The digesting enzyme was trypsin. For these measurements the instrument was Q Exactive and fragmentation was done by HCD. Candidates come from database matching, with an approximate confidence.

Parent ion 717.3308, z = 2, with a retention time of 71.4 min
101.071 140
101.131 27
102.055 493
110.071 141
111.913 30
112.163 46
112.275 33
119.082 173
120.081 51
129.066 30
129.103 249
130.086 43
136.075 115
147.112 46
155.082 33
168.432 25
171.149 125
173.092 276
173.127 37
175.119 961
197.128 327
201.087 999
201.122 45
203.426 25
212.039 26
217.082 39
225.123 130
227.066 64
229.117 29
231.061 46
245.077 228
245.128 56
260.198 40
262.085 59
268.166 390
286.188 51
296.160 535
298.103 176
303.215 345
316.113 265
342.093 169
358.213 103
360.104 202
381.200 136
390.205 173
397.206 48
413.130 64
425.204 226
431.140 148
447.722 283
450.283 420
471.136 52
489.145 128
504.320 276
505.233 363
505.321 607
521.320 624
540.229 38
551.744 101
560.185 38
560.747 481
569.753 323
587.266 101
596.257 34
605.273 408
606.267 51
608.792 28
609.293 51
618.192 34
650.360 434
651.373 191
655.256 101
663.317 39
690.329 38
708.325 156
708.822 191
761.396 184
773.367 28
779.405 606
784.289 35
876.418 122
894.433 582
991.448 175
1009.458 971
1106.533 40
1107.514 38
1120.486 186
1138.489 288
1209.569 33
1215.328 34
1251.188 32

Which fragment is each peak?
- 201.087: int. AE
- 1009.458: y8
- 175.119: y1
- 521.320: y4
- 779.405: y6
- 894.433: y7
- 296.160: b3
- 102.055: immonium E
- 560.747: y9-H2O++
- 650.360: y5
- 450.283: y3
- 605.273: y10++
- 268.166: a3
- 505.233: y8++
- 303.215: y2
- 197.128: a2
- 569.753: y9++
- 447.722: y7++
- 173.092: int. AE-CO
- 316.113: int. AED
- 245.077: int. ED
- 425.204: b4
- 360.104: int. EDD
- 708.822: p-NH3++
- 1120.486: y9-H2O
- 761.396: y6-H2O
- 298.103: int. AED-H2O
- 991.448: y8-H2O
- 390.205: y6++
- 342.093: int. EDD-H2O
- 708.325: p-H2O++
- 431.140: int. AEDD
- 101.071: immonium Q
- 381.200: y6-H2O++
- 225.123: b2
- 489.145: int. EDDE
- 876.418: y7-H2O
- 655.256: b6
- 227.066: int. ED-H2O
- 286.188: y2-NH3
- 120.081: immonium F
- 397.206: a4
- 231.061: int. DD
- 217.082: int. ED-CO
- 540.229: b5

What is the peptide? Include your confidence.
1. (pyro)-QLAEDDEEAFKR | 99%

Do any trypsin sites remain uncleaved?
1; cleavage was missed after K11.

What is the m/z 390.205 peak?
m/z 390.205 = y6++; the last 6 residues (EEAFKR), charge 2+.

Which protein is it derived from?
Large ribosomal subunit protein uL18 (NEMVEDRAFT_v1g236834, A7S1I9), residues 210 to 221.